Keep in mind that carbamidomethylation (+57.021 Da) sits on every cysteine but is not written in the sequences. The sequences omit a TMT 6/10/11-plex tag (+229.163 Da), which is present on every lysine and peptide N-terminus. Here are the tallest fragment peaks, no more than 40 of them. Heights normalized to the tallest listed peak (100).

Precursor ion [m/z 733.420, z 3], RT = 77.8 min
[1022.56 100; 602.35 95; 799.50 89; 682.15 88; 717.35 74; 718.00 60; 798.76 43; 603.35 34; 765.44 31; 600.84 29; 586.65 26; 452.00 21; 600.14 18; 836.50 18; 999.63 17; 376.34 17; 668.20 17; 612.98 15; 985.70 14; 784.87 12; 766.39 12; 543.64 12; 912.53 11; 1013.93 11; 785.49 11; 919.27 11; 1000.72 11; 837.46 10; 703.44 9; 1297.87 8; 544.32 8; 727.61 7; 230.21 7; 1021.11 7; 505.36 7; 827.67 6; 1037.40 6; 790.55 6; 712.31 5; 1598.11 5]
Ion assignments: 376.34 y1, 505.36 y2, 602.35 y3, 765.44 y4, 836.50 y5, 827.67 y10^2, 452.00 b4^2, 543.64 b6^2, 682.15 b8^2, 717.35 b9^2, 798.76 b10^2, 600.14 y8^2 or b7^2, 999.63 b5 or y6, 727.61 p-H2O^3, 603.35 y3 isotope, 766.39 y4 isotope, 837.46 y5 isotope
Top candidate: SNNKPSLYAYPEK
Confidence: 0.99
Modifications: only the fixed ones; Explained intensity: 51%; Bond coverage: 8 of 12; Source protein: 26S proteasome non-ATPase regulatory subunit 1 B (PAPYR_5633, A0ABQ8UL47); Residues: 787-799; Protein's organism: Paratrimastix pyriformis; Order not fixed by the main ion series: S1-N3, P5-S6, L7-Y8

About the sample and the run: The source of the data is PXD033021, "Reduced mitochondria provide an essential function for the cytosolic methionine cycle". The sample material stems from Paratrimastix pyriformis. Recorded for this sample: material: cells; tmt channels: differential centrifugation subcellular fractions (LOPIT). Protease used: trypsin. Fragmentation: CID; instrument: Orbitrap Fusion. Fragment tolerance: 0.5 m/z.